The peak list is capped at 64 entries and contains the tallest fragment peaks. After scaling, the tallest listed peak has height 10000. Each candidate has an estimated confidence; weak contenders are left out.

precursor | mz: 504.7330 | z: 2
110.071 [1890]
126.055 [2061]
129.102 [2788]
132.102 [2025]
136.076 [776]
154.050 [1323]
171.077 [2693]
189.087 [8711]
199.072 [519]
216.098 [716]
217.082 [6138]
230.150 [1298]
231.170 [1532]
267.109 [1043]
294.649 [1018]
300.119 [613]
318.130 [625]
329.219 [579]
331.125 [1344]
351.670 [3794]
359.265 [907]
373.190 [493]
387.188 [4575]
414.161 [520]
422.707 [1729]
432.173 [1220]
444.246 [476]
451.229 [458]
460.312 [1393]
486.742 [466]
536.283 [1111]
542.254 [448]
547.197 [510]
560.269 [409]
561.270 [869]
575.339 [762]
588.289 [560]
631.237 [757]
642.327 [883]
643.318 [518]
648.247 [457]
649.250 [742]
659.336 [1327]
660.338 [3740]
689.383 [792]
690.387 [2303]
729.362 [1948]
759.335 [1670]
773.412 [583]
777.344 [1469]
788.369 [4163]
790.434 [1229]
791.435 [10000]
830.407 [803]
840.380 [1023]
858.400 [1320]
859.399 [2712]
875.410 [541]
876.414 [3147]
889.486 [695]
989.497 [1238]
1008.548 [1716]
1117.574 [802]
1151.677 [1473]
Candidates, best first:
1) HEGIVHDAM (probable)
Chemical formula: C42H65N13O14S
Error: +2.0 ppm
Share of listed intensity explained: 10%
Backbone bonds with an ion: 4 of 8
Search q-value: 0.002
Protein: E3 ubiquitin-protein ligase MYCBP2 (MYCBP2, O75592)
Residues: 3041-3049
Organism: Homo sapiens
Order not shown by the fragments: H1-E2, G3-V5, H6-D7
Peaks accounted for:
110.071 [1890] "imm. H"
126.055 [2061] "n/a"
129.102 [2788] "n/a"
132.102 [2025] "n/a"
136.076 [776] "n/a"
154.050 [1323] "n/a"
171.077 [2693] "n/a"
189.087 [8711] "n/a"
199.072 [519] "n/a"
216.098 [716] "n/a"
217.082 [6138] "n/a"
230.150 [1298] "n/a"
231.170 [1532] "n/a"
267.109 [1043] "b2"
294.649 [1018] "n/a"
300.119 [613] "n/a"
318.130 [625] "n/a"
329.219 [579] "n/a"
331.125 [1344] "n/a"
351.670 [3794] "n/a"
359.265 [907] "n/a"
373.190 [493] "n/a"
387.188 [4575] "n/a"
414.161 [520] "n/a"
422.707 [1729] "n/a"
432.173 [1220] "n/a"
444.246 [476] "n/a"
451.229 [458] "n/a"
460.312 [1393] "n/a"
486.742 [466] "n/a"
536.283 [1111] "b5"
542.254 [448] "n/a"
547.197 [510] "n/a"
560.269 [409] "n/a"
561.270 [869] "n/a"
575.339 [762] "n/a"
588.289 [560] "n/a"
631.237 [757] "n/a"
642.327 [883] "n/a"
643.318 [518] "n/a"
648.247 [457] "n/a"
649.250 [742] "n/a"
659.336 [1327] "n/a"
660.338 [3740] "n/a"
689.383 [792] "n/a"
690.387 [2303] "n/a"
729.362 [1948] "n/a"
759.335 [1670] "n/a"
773.412 [583] "n/a"
777.344 [1469] "n/a"
788.369 [4163] "b7"
790.434 [1229] "n/a"
791.435 [10000] "n/a"
830.407 [803] "n/a"
840.380 [1023] "n/a"
858.400 [1320] "n/a"
859.399 [2712] "b8"
875.410 [541] "n/a"
876.414 [3147] "n/a"
889.486 [695] "n/a"
989.497 [1238] "n/a"
1008.548 [1716] "n/a"
1117.574 [802] "n/a"
1151.677 [1473] "n/a"
Another precursor seems to contribute: SETNDTKVL/2 at m/z 503.76, with y1 132.102, b2 217.082, y2 231.170, b3 318.130, y3 359.265, b4 432.173, y4 460.312, b5 547.197, y5 575.339, b6 648.247, y6 689.383, y7 790.434, b8 875.410

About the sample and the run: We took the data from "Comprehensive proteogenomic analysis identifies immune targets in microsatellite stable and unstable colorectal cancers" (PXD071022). The sample was obtained from Homo sapiens. Recorded for this sample: material: primary tumor tissue (large intestine); clinical group: colorectal adenocarcinoma; extract: HLA class I peptides (W6/32 immunoprecipitation). There was no protease digestion in this experiment. The mass spectrometer was Orbitrap Ascend.